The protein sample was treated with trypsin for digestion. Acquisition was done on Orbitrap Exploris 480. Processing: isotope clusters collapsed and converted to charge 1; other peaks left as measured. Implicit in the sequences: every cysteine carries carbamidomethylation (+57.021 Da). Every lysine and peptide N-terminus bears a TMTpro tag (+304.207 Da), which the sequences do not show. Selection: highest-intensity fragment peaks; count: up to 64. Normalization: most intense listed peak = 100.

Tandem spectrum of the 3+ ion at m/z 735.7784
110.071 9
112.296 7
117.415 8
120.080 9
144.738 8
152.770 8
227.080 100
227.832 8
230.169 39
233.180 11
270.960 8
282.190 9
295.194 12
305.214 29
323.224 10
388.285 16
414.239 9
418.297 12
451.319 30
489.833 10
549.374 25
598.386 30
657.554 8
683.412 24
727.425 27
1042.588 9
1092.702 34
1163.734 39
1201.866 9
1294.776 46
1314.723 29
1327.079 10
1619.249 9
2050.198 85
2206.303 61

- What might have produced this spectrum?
  QKLNAMAIEFK
ID confidence: high
Other candidates: none in contention

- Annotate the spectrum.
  {"y1": 451.319, "y2": 598.386, "y3": 727.425, "y6": 1042.588, "b3^2+": 489.833, "b4": 1092.702, "b5": 1163.734, "b6": 1294.776, "b7^2+": 683.412, "imm(F)": 120.080, "cleaved tag": 305.214}

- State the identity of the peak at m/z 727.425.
  The ion observed at m/z 727.425 is y3. It represents the last 3 residues (EFK), charge 1+.

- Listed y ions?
  y1, y2, y3 and y6.

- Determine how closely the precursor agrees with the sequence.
  Taking 735.7797 as the calculated m/z, the error equals -1.8 ppm.